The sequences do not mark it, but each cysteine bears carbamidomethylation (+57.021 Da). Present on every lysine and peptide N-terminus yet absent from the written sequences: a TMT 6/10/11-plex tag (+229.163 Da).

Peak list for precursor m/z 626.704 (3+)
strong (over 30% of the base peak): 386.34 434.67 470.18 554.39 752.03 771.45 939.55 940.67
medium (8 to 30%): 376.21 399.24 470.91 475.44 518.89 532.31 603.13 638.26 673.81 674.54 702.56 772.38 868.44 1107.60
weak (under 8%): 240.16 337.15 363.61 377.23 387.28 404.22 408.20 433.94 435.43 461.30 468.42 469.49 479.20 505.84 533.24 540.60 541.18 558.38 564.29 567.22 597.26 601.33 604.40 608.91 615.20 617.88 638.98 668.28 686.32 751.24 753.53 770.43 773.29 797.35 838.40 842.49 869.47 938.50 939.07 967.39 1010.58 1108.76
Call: QEAAPAAAPAPAAGVK
Confidence: secure, 99%
Lower-ranked matches: nothing close
Elemental formula: C78[13C]8H142N20[15N]2O24; Bonds covered: 11 of 15; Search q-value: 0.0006; Protein's organism: Escherichia coli; Residues the ladder does not order: Q1-A3, A4-A6
Assignments: y1 at 376.21 | y1 13C at 377.23 | y6²⁺ at 386.34 | b6²⁺ at 399.24 | b7²⁺ at 434.67 | b8²⁺ or y8²⁺ at 470.18 | y2 at 475.44 | y9²⁺ at 505.84 | b9²⁺ at 518.89 | y3 at 532.31 | y3 13C at 533.24 | b10²⁺ at 554.39 | b3 at 558.38 | b11²⁺ at 603.13 | b12²⁺ at 638.26 | b13²⁺ at 673.81 | y5 at 674.54 | b14²⁺ at 702.56 | b15²⁺ at 752.03 | y6-H2O at 753.53 | y6 at 771.45 | y6 13C at 772.38 | b6 at 797.35 | y7 at 842.49 | b7 at 868.44 | b7 13C at 869.47 | y8 at 939.55 | y8 13C at 940.67 | y9 at 1010.58 | b10 at 1107.60 | b10 13C at 1108.76

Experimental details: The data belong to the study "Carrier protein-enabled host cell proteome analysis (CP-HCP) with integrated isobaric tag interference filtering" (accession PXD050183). The biological material was derived from Escherichia coli. The study tests how a high-abundance recombinant protein (BSA) interferes with quantification of E. coli host cell proteins in TMT-multiplexed carrier-proteome experiments. It compares MS2 and MS3 (SPS with real-time search) acquisition methods and introduces an interference detection channel to flag co-isolation and co-fragmentation. Recorded for this sample: strain: DH5-alpha; material: cell lysate digest; medium: LB broth. The proteins had been digested by trypsin. These are CID spectra acquired on Orbitrap Fusion. MS2 resolution: low (0.5 m/z tolerance).